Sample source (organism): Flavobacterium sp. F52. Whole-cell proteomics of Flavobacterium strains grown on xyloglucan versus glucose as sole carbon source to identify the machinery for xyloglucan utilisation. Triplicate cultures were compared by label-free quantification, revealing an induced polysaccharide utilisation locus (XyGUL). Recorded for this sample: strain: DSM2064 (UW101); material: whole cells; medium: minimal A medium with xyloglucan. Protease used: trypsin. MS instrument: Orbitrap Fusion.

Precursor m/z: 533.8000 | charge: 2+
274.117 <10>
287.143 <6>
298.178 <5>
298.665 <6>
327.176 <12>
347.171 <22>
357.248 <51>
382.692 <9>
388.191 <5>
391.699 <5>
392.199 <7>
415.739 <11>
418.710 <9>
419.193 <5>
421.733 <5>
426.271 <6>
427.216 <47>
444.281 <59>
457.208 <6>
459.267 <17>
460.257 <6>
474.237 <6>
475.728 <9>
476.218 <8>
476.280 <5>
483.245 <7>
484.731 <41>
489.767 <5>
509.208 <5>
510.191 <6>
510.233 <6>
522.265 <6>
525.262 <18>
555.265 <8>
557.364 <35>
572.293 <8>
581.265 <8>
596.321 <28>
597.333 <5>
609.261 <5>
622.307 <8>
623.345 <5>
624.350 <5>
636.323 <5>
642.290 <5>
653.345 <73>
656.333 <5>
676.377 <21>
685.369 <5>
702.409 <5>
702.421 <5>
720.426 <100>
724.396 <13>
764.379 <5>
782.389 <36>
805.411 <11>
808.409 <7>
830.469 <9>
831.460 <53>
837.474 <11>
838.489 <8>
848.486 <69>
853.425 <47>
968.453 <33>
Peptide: AFQYLSPIK
Match confidence: high, 99%
Calculated mass: 1065.5859 Da
Precursor mass error: -0.4 ppm
Cleavages seen: 5 of 8
What each peak is:
298.178,int(LSP)
347.171,b3
357.248,y3
415.739,y7-H2O 2+
426.271,y4-H2O
444.281,y4
489.767,y8-NH3 2+
510.233,b4
557.364,y5
702.421,y6-H2O
720.426,y6
830.469,y7-H2O
831.460,y7-NH3
848.486,y7